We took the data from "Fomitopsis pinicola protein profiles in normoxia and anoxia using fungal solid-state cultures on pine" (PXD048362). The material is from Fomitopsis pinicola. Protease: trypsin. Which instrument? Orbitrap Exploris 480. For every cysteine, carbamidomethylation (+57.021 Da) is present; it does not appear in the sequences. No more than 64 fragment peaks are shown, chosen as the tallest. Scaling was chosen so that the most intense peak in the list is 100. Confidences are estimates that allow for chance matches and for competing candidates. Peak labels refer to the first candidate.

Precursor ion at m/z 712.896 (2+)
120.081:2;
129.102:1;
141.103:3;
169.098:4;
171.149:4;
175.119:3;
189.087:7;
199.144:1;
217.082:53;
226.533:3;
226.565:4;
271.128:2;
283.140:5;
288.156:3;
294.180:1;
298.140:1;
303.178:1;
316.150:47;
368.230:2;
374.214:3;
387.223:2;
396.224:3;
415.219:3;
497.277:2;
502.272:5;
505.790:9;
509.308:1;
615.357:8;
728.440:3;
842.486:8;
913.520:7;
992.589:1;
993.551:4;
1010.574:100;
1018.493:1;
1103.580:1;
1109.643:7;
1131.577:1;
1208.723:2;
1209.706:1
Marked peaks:
m/z 141.103: internal-PA-CO
m/z 169.098: internal-PA
m/z 171.149: internal-VV-CO
m/z 175.119: y1
m/z 189.087: a2
m/z 199.144: internal-VV
m/z 217.082: b2
m/z 283.140: internal-PAN
m/z 288.156: a3
m/z 298.140: b3-H2O
m/z 303.178: y2
m/z 316.150: b3
m/z 374.214: y3
m/z 387.223: a4
m/z 396.224: internal-PANI
m/z 415.219: b4
m/z 497.277: y9-NH3^2
m/z 502.272: y4
m/z 505.790: y9^2
m/z 509.308: internal-PANIL
m/z 615.357: y5
m/z 728.440: y6
m/z 842.486: y7
m/z 913.520: y8
m/z 993.551: y9-NH3
m/z 1010.574: y9
m/z 1109.643: y10
Possible peptides:
1. SEVVPANILQAQR (firm, 99%)
Modified residues: none
Chemical formula: C61H105N19O20
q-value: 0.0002
Protein: 6-phosphogluconate dehydrogenase, decarboxylating (FOMPIDRAFT_1021897, S8G1G7)
Order not shown by the fragments: S1-E2